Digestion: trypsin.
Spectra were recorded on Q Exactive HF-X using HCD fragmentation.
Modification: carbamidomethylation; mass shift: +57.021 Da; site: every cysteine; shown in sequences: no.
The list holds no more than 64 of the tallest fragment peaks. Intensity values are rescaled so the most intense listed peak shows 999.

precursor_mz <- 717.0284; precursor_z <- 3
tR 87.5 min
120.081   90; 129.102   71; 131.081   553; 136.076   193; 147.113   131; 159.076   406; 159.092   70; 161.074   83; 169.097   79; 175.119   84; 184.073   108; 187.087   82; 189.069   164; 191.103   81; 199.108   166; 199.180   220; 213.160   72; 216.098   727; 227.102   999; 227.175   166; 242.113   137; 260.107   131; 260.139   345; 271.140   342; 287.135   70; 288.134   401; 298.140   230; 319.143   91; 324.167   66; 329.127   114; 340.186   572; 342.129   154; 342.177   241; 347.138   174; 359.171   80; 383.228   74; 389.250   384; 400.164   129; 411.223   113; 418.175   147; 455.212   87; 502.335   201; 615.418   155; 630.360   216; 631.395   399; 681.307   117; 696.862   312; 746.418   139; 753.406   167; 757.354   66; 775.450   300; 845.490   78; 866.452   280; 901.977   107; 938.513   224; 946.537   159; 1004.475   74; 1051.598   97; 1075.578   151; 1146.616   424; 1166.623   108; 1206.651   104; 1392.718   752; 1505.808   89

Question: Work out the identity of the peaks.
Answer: 147.11 y1 +K | 389.25 y2 +K[GG] | 502.34 y3 +I | 615.42 y4 +L | 775.45 y5 +C | 938.51 y6 +Y | 1051.60 y7 +L | 1166.62 y8 +D | 1392.72 y10 +PE | 696.86 y10 2+ | 1505.81 y11 +L | 753.41 y11 2+ | 866.45 y13 2+ +PE | 901.98 y14 2+ +A | 159.08 b2 +SA | 216.10 b3 +G | 347.14 b4 +M | 418.18 b5 +A | 757.35 b8 +PEL | 129.10 y1-H2O | 329.13 b4-H2O | 400.16 b5-H2O | 131.08 a2 | 319.14 a4 | 161.07 internal-GM-CO | 169.10 internal-AP | 189.07 internal-GM | 199.11 internal-PE-CO | 199.18 internal-LI-CO | 227.10 internal-PE | 227.18 internal-LI | 260.11 internal-AGM | 298.14 internal-APE | 340.19 internal-PEL | 342.13 internal-PED | 411.22 internal-APEL | 455.21 internal-LPED | 681.31 internal-PELPED | 136.08 Y immonium

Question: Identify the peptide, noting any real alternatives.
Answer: SAGMAPELPEDLYCLIK[GG]K (confidence 0.99)

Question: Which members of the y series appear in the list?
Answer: y1, y2, y3, y4, y5, y6, y7, y8, y10, y11, y13 and y14.

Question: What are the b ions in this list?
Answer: b2, b3, b4, b5 and b8.